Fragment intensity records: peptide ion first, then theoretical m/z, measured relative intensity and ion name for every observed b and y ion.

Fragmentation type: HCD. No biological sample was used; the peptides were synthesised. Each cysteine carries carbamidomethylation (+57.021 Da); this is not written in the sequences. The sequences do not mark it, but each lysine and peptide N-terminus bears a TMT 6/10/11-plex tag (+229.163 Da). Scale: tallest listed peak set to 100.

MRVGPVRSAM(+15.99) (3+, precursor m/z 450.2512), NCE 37
166.053 60 y(1)
237.090 7 y(2)
259.160 98 b(2)^2
308.694 5 b(3)^2
337.204 63 b(4)^2
338.676 9 y(6)^2
361.211 63 b(1)
385.731 19 b(5)^2
435.265 100 b(6)^2
480.223 9 y(4)
513.316 14 b(7)^2
517.312 9 b(2)
579.292 26 y(5)
592.350 56 b(9)^2
676.345 28 y(6)
733.366 23 y(7)
832.435 5 y(8)
869.523 7 b(6)

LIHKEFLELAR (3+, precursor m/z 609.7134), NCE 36
175.119 80 y(1)
246.156 6 y(2)
297.202 4 b(3)^2
343.254 56 b(1)
359.240 34 y(3)
456.338 34 b(2)
475.831 23 b(4)^2
488.283 7 y(4)
540.352 28 b(5)^2
593.397 12 b(3)
601.367 13 y(5)
613.887 31 b(6)^2
617.871 21 y(8)^2
670.429 27 b(7)^2
686.401 52 y(9)^2
734.950 100 b(8)^2
742.943 51 y(10)^2
748.435 26 y(6)
791.492 32 b(9)^2
827.011 37 b(10)^2
877.478 23 y(7)
1234.736 5 y(8)

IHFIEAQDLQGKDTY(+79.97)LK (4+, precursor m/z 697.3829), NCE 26
240.660 2 b(2)^2
314.194 26 b(3)^2
343.254 3 b(1)
370.736 21 b(4)^2
376.276 19 y(1)
417.222 6 y(4)^2
435.258 53 b(5)^2
454.919 3 y(7)^3
470.776 45 b(6)^2
474.736 5 y(5)^2
480.313 17 b(2)
489.360 13 y(2)
497.606 7 y(8)^3
534.806 35 b(7)^2
535.300 30 y(9)^3
573.643 4 y(10)^3
592.319 98 b(8)^2
613.689 11 b(12)^3
616.329 7 y(11)^3
627.382 21 b(3)
640.008 10 y(12)^3
648.861 33 b(9)^2
652.031 6 b(13)^3
653.365 13 y(6)^2
681.875 100 y(7)^2
685.714 7 b(14)^3
712.890 30 b(10)^2
732.389 9 y(3)
740.466 13 b(4)
741.401 5 b(11)^2
745.905 20 y(8)^2
766.724 6 b(15)^3
802.447 37 y(9)^2
833.437 7 y(4)
859.960 60 y(10)^2
869.508 10 b(5)
920.030 4 b(12)^2
923.989 11 y(11)^2
940.545 10 b(6)
948.464 11 y(5)
959.508 21 y(12)^2
1024.029 24 y(13)^2
1068.604 4 b(7)
1080.571 4 y(14)^2
1183.631 4 b(8)

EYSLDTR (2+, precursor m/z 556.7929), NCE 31
175.119 4 y(1)
276.167 100 y(2)
359.213 4 b(1)
522.276 2 b(2)
591.310 1 y(5)
609.308 4 b(3)
722.392 3 b(4)
754.373 2 y(6)
837.419 76 b(5)
938.467 2 b(6)

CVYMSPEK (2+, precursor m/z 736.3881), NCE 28
376.276 84 y(1)
390.201 62 b(1)
489.269 49 b(2)
602.371 100 y(3)
652.333 45 b(3)
689.403 69 y(4)
783.373 53 b(4)
820.444 38 y(5)
870.405 48 b(5)
983.507 41 y(6)
1082.575 28 y(7)
1096.500 22 b(7)

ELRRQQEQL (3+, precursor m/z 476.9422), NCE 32
132.102 20 y(1)
359.213 60 b(1)
456.782 20 b(5)^2
479.265 40 y(7)^2
535.807 100 y(8)^2
585.333 40 b(7)^2

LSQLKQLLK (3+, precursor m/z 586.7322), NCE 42
343.254 44 b(1)
376.276 100 y(1)
430.286 11 b(2)
489.360 46 y(2)
514.847 7 b(5)^2
544.384 6 y(5)^2
558.345 15 b(3)
578.876 15 b(6)^2
600.926 8 y(6)^2
602.444 38 y(3)
635.418 15 b(7)^2
664.955 6 y(7)^2
671.429 10 b(4)
691.960 8 b(8)^2
708.471 30 y(8)^2
730.502 13 y(4)

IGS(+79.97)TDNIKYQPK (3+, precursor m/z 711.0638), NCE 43
343.254 26 b(1)
376.276 23 y(1)
400.276 13 b(2)
473.328 100 y(2)
561.358 5 y(5)^2
601.387 7 y(3)
617.900 2 y(6)^2
674.921 7 y(7)^2
764.450 8 y(4)
1121.708 2 y(5)

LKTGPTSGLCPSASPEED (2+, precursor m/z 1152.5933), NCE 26
134.045 1 y(1)
263.087 2 y(2)
343.254 3 b(1)
392.130 1 y(3)
489.183 59 y(4)
576.215 22 y(5)
647.252 2 y(6)
657.413 4 b(9)^2
700.512 6 b(2)
737.429 29 b(10)^2
785.955 2 b(11)^2
801.560 5 b(3)
829.471 20 b(12)^2
831.337 46 y(8)
858.581 4 b(4)
864.990 42 b(13)^2
908.506 100 b(14)^2
991.367 13 y(9)
1021.553 18 b(16)^2
1056.682 5 b(6)
1086.075 32 b(17)^2
1161.473 2 y(11)
1200.735 3 b(8)
1248.505 1 y(12)
1313.819 17 b(9)
1473.850 24 b(10)
1657.935 2 b(12)
1728.972 4 b(13)
1816.004 8 b(14)